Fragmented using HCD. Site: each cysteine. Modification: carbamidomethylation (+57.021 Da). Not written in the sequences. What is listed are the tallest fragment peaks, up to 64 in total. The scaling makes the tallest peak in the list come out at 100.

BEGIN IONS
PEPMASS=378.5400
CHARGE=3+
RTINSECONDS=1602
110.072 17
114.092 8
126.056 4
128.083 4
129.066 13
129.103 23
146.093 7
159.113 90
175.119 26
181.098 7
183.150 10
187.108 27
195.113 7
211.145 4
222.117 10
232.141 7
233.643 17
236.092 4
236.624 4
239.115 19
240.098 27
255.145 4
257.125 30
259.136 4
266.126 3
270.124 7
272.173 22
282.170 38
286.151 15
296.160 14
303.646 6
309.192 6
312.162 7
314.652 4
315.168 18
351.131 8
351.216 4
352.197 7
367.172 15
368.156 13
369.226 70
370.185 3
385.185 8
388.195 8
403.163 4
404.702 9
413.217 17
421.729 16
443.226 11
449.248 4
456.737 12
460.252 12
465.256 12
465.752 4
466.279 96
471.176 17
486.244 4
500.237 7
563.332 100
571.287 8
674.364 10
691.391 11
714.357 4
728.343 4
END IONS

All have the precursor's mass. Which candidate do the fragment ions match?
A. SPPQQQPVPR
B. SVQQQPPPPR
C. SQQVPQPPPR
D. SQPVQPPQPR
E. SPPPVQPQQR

Option B, SVQQQPPPPR. In terms of matched b and y ions, the counts are 2 for A, 12 for B, 7 for C, 2 for D and 1 for E.

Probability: 0.99
Identified fragments: a2 = 159.113, y1 = 175.119, b2 = 187.108, int. PP = 195.113, y4 2+ = 233.643, y2-NH3 = 255.145, int. QQ = 257.125, y2 = 272.173, y5 2+ = 282.170, b3 = 315.168, y3-H2O = 351.216, y3-NH3 = 352.197, y3 = 369.226, int. QQQ = 385.185, b4 = 443.226, y4-NH3 = 449.248, y4 = 466.279, y5 = 563.332, b5 = 571.287, y6-NH3 = 674.364, y6 = 691.391